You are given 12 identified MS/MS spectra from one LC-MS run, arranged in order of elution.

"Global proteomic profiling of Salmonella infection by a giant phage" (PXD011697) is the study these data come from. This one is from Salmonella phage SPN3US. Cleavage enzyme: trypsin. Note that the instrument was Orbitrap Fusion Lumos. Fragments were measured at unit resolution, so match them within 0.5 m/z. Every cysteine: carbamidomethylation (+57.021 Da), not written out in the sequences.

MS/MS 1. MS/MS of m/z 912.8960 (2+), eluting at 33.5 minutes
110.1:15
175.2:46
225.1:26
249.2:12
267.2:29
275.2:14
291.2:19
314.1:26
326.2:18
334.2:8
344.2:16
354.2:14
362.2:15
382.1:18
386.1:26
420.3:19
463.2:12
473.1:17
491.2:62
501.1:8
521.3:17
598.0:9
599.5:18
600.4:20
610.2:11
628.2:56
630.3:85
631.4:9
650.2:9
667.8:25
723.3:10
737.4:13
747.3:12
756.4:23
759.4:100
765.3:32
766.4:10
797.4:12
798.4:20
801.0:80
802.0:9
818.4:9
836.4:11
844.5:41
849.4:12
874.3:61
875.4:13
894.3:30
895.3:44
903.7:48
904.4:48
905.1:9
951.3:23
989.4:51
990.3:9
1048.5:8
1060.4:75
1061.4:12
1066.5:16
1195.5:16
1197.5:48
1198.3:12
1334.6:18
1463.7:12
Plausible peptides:
1) HSHEHHADDEPCVVR (prob. 0.99)
Observed mass: 1823.777 Da | Order taken from the database: P11-V14
Marked peaks: {"y1": 175.2, "y5": 630.3, "y6": 759.4, "y7": 874.3, "y8": 989.4, "y9": 1060.4, "y10": 1197.5, "y10++": 599.5, "y11": 1334.6, "y11++": 667.8, "y12": 1463.7, "y13++": 801.0, "y14++": 844.5, "b2": 225.1, "b3": 362.2, "b4": 491.2, "b5": 628.2, "b6": 765.3, "b7": 836.4, "b8": 951.3, "b9": 1066.5, "b10": 1195.5, "b3-H2O": 344.2, "b4-H2O": 473.1, "b5-H2O": 610.2, "b6-H2O": 747.3, "b7-H2O": 818.4, "a3": 334.2, "a4": 463.2, "p-H2O++": 903.7, "y5 isotope": 631.4, "b6 isotope": 766.4, "y7 isotope": 875.4, "y8 isotope": 990.3, "y9 isotope": 1061.4, "y10 isotope": 1198.3}

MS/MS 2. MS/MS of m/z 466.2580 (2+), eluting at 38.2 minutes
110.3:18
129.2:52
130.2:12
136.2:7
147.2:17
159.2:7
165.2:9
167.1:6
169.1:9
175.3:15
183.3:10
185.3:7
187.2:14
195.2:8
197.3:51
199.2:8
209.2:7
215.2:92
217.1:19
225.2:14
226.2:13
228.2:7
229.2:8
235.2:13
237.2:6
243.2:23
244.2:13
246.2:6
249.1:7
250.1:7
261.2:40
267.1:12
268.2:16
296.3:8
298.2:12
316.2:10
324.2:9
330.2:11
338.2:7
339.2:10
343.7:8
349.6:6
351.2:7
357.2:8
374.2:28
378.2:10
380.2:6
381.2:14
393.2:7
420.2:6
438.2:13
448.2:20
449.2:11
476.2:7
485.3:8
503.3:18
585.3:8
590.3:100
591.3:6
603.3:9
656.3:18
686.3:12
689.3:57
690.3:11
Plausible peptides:
1) EIVSELNK (prob. 0.99)
Observed mass: 930.501 Da | Order taken from the database: E1-I2
Marked peaks: {"y1": 147.2, "y2": 261.2, "y3": 374.2, "y4": 503.3, "y5": 590.3, "y6": 689.3, "b2": 243.2, "y1-H2O": 129.2, "y3-NH3": 357.2, "y4-H2O": 485.3, "b2-H2O": 225.2, "b3-H2O": 324.2, "a2": 215.2, "y5 isotope": 591.3, "y6 isotope": 690.3}

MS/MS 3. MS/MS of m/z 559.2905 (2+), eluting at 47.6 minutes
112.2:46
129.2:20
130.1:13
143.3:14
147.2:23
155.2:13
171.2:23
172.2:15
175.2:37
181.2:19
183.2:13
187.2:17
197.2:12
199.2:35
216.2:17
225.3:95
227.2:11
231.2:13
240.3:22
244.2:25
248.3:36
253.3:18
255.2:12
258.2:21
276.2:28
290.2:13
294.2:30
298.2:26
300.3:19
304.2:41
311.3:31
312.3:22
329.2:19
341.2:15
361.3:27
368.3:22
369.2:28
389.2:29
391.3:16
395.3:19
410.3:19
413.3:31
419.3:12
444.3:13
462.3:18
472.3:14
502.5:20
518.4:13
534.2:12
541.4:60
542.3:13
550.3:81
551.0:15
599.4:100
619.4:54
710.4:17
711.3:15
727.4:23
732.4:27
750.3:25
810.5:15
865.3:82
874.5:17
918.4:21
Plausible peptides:
1) QADAITEIEK (prob. 0.99)
Protein: Uncharacterized protein (SPN3US_0170, G5DER3) | Observed mass: 1116.566 Da | Order taken from the database: Q1-A2, D3-A4
Marked peaks: {"y1": 147.2, "y2": 276.2, "y3": 389.2, "y4": 518.4, "y5": 619.4, "y6": 732.4, "y8": 918.4, "y1-H2O": 129.2, "y2-H2O": 258.2, "b3-NH3": 298.2, "b4-H2O": 368.3, "b4-NH3": 369.2, "p-H2O++": 550.3}

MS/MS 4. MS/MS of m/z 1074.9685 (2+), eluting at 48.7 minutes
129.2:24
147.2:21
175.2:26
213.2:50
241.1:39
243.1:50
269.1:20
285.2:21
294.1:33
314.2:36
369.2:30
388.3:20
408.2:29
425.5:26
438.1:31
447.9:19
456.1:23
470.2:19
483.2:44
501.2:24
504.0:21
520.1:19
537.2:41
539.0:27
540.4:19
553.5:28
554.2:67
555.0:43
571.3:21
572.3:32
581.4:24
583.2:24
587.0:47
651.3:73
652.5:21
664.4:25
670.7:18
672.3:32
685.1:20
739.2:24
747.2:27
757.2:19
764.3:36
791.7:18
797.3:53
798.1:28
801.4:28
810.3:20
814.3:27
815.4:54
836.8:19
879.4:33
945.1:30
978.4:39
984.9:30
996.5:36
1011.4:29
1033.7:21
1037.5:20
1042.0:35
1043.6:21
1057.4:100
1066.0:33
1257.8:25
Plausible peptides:
1) (+42.01)-SEQNAQGADEVVDLNNEM(+15.99)K (prob. 0.99)
Observed mass: 2147.922 Da | Order taken from the database: S1-N4, Q6-G7, A8-V11, N16-E17
Marked peaks: {"y1": 147.2, "y2": 294.1, "y4": 537.2, "y5": 651.3, "y6": 764.3, "y7": 879.4, "y8": 978.4, "b4": 501.2, "b5": 572.3, "b7": 757.2, "y4-NH3": 520.1, "b2-H2O": 241.1, "b3-H2O": 369.2, "b4-H2O": 483.2, "b5-H2O": 554.2, "b8-H2O": 810.3, "p-H2O++": 1066.0, "y5 isotope": 652.5}

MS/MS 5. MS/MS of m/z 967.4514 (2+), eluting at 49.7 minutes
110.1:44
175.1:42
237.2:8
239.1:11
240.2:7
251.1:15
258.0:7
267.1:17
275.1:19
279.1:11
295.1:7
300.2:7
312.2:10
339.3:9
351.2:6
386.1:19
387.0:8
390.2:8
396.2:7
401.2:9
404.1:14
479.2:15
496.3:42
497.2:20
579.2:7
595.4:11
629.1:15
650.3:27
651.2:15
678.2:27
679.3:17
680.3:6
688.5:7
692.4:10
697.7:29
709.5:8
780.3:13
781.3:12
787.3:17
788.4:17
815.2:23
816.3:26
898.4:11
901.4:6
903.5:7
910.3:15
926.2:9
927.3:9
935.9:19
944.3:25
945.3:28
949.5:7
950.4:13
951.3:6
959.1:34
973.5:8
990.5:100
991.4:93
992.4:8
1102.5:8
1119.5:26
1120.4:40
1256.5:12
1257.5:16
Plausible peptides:
1) DYFDHHEPIANVPSHR (prob. 0.99)
Observed mass: 1932.888 Da | Order taken from the database: D1-Y2, F3-H5, P8-I9, A10-N11, P13-S14
Marked peaks: {"y1": 175.1, "y2": 312.2, "y4": 496.3, "y5": 595.4, "y7": 780.3, "y9": 990.5, "y10": 1119.5, "y11": 1256.5, "b2": 279.1, "b5": 678.2, "b6": 815.2, "b7": 944.3, "y2-NH3": 295.1, "y4-NH3": 479.2, "y6-NH3": 692.4, "y9-NH3": 973.5, "y10-NH3": 1102.5, "y12-H2O++": 688.5, "b7-H2O": 926.2, "a2": 251.1, "a5": 650.3, "a6": 787.3, "imm. H": 110.1}

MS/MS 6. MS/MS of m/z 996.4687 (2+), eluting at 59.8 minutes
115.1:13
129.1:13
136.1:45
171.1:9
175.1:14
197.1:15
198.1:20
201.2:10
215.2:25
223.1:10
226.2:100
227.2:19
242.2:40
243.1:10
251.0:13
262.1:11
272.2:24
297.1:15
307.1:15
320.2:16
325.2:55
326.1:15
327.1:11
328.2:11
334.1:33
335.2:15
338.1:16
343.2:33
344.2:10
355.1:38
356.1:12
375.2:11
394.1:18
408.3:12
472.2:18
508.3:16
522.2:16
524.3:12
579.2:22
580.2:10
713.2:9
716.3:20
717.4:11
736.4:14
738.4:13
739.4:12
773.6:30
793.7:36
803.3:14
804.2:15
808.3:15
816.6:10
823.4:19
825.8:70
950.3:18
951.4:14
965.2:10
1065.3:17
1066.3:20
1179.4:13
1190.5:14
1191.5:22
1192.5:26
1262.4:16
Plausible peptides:
1) AGLTPQVM(+15.99)IDFSHANSCK (prob. 0.99)
Observed mass: 1990.923 Da | Order taken from the database: A1-G2, P5-I9, C17-K18
Marked peaks: {"y2": 307.1, "y3": 394.1, "y4": 508.3, "y5": 579.2, "y6": 716.3, "y7": 803.3, "y8": 950.3, "y9": 1065.3, "y14++": 825.8, "b2": 129.1, "b3": 242.2, "b4": 343.2, "b4-H2O": 325.2, "y5 isotope": 580.2, "y6 isotope": 717.4, "y8 isotope": 951.4}

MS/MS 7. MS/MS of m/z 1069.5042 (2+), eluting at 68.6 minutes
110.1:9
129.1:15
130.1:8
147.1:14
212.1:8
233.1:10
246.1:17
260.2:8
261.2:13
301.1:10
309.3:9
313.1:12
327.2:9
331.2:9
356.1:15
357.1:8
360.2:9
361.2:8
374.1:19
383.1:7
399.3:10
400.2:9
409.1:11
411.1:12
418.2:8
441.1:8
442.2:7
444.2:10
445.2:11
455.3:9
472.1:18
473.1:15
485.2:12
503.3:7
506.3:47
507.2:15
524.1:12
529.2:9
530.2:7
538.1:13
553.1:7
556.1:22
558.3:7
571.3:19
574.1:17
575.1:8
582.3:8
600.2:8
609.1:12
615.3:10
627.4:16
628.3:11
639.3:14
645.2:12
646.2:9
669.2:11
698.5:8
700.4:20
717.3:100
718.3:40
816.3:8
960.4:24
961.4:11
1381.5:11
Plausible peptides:
1) AEGGSGDAISGFEGSVPNPYVK (prob. 0.90)
Observed mass: 2136.994 Da | Order taken from the database: A1-D7, I9-E13, G14-S15, P17-N18
Marked peaks: {"y1": 147.1, "y2": 246.1, "y3": 409.1, "y4": 506.3, "y6": 717.3, "y7": 816.3, "y9": 960.4, "b7": 574.1, "b8": 645.2, "y6-NH3": 700.4, "b6-H2O": 441.1, "b7-H2O": 556.1, "a5": 374.1, "y4 isotope": 507.2, "b7 isotope": 575.1, "y6 isotope": 718.3, "y9 isotope": 961.4}

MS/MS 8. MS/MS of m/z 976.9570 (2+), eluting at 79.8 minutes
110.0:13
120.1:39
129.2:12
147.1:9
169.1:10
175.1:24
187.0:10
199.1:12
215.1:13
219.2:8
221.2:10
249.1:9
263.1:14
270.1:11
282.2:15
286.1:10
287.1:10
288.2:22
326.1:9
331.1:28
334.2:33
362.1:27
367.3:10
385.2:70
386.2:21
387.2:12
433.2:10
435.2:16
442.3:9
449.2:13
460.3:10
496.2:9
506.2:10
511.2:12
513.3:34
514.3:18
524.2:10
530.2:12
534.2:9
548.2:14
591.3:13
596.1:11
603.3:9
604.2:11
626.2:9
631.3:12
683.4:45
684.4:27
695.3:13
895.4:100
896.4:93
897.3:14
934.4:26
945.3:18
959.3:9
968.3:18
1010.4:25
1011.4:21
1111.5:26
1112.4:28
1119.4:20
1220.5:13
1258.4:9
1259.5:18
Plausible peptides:
1) VDFADM(+15.99)FTDPDGIQPLR (prob. 0.99)
Protein: Putative virion structural protein 11 (SPN3US_0140, G5DEN3) | Observed mass: 1951.899 Da | Order taken from the database: V1-D2, P10-D11, G12-I13
Marked peaks: {"y1": 175.1, "y2": 288.2, "y3": 385.2, "y4": 513.3, "y6": 683.4, "y8": 895.4, "y9": 1010.4, "y10": 1111.5, "b2": 215.1, "b3": 362.1, "b4": 433.2, "b5": 548.2, "b6": 695.3, "y2-H2O": 270.1, "y3-H2O": 367.3, "y4-NH3": 496.2, "b5-H2O": 530.2, "a2": 187.0, "a3": 334.2, "imm. F": 120.1, "y3 isotope": 386.2}

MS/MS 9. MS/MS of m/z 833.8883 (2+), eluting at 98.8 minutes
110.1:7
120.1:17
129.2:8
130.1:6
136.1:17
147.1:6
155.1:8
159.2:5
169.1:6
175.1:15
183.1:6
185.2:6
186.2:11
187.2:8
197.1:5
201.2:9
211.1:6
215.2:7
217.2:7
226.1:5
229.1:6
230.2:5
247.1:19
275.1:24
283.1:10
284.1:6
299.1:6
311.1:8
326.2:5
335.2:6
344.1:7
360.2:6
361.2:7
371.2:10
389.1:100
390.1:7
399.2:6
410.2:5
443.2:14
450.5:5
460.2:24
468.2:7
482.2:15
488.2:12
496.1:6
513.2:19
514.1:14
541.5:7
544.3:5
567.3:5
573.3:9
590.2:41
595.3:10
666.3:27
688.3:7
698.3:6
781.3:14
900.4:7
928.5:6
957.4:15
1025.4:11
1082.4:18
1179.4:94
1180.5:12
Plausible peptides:
1) (-17.03)-QYNVPGPFDAIFCR (prob. 0.99)
Observed mass: 1665.762 Da | Order taken from the database: Q1-Y2
Marked peaks: {"y1": 175.1, "y2": 335.2, "y3": 482.2, "y4": 595.3, "y5": 666.3, "y6": 781.3, "y7": 928.5, "y8": 1025.4, "y8++": 513.2, "y9": 1082.4, "y10": 1179.4, "y10++": 590.2, "b2": 275.1, "b3": 389.1, "b4": 488.2, "b3-H2O": 371.2, "b5-H2O": 567.3, "a2": 247.1, "a3": 361.2, "a4": 460.2, "imm. F": 120.1, "imm. Y": 136.1, "b3 isotope": 390.1, "y10 isotope": 1180.5}

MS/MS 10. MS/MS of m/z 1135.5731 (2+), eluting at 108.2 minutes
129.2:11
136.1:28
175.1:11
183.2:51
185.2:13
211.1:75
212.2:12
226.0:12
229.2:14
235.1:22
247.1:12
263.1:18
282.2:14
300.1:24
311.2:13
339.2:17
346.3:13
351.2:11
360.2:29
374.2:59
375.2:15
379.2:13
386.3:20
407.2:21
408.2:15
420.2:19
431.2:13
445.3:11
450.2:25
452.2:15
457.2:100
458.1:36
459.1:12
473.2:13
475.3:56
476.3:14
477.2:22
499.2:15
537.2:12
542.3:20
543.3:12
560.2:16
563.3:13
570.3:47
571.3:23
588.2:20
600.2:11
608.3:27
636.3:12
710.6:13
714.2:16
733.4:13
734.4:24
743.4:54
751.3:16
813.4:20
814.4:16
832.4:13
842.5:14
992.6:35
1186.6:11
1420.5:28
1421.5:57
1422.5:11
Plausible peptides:
1) YVPLYTIPQCITNVMGWSK (prob. 0.90)
Protein: Nucleotide pyrophosphohydrolase (SPN3US_0235, G5DEX8) | Observed mass: 2269.132 Da | Order taken from the database: Y1-V2, T6-I7, P8-M15, W17-K19
Marked peaks: {"y3": 420.2, "y4": 477.2, "y12": 1420.5, "b2": 263.1, "b3": 360.2, "b4": 473.2, "b5": 636.3, "y1-H2O": 129.2, "b7-H2O": 832.4, "a2": 235.1, "a4": 445.3, "y5 or a5": 608.3}

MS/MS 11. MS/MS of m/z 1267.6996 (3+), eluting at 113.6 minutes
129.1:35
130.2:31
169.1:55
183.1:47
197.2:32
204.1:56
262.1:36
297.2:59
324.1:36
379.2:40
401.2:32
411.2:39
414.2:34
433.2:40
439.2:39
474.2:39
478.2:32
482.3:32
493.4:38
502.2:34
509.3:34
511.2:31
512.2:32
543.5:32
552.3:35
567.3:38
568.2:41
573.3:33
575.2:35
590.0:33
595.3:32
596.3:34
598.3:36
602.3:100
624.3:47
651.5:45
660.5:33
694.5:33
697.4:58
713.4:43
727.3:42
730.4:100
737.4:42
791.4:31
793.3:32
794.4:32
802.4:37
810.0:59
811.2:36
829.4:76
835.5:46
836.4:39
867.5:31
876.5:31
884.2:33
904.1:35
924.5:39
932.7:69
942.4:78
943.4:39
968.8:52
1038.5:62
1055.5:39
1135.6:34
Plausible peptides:
1) GKIDPILVSDPAQVATM(+15.99)LAPVLTGNDLILVQGAGNVGK (prob. 0.90)
Observed mass: 3800.077 Da | Order taken from the database: G1-D4, V8-D10, A12-L27, G32-A33, G34-V36, G37-K38
Marked peaks: {"y2": 204.1, "y5": 474.2, "y7": 602.3, "y8": 730.4, "y9": 829.4, "y10": 942.4, "y11": 1055.5, "b4": 414.2, "b5": 511.2, "b6": 624.3, "b7": 737.4, "b10": 1038.5, "b11": 1135.6, "y20++ or b19++": 968.8, "y10 isotope": 943.4}

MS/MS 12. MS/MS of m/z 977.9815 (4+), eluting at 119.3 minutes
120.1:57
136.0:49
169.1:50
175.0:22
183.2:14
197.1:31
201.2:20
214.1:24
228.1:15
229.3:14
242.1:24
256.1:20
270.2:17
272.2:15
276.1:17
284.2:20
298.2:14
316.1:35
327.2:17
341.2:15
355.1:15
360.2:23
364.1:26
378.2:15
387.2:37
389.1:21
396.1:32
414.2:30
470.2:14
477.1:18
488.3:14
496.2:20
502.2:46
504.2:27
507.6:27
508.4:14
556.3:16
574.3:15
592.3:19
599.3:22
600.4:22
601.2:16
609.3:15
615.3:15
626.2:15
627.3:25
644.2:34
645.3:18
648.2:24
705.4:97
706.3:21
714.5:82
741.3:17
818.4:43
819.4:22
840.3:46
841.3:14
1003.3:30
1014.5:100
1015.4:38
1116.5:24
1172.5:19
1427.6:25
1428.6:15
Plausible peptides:
1) QIVGDMPVYLTFDIDCLDPAFAPGTGTPVIGGLTSDR (prob. 0.90)
Observed mass: 3907.897 Da | Order taken from the database: Q1-I2, G4-M6, T11-A22, P23-T25, G26-T27, P28-V29, G32-D36
Marked peaks: {"y1": 175.0, "y6": 648.2, "y7": 705.4, "y8": 818.4, "y10": 1014.5, "y12": 1172.5, "y15": 1427.6, "y15++": 714.5, "b2": 242.1, "b3": 341.2, "b6": 644.2, "b7": 741.3, "b8": 840.3, "b9": 1003.3, "b9++": 502.2, "b10": 1116.5, "y3-NH3": 360.2, "y5-NH3": 574.3, "b5-NH3": 496.2, "b6-H2O": 626.2, "b6-NH3": 627.3, "a2": 214.1, "imm. F": 120.1, "imm. Y": 136.0, "b6 isotope": 645.3, "y7 isotope": 706.3, "y8 isotope": 819.4, "b8 isotope": 841.3, "y10 isotope": 1015.4, "y15 isotope": 1428.6}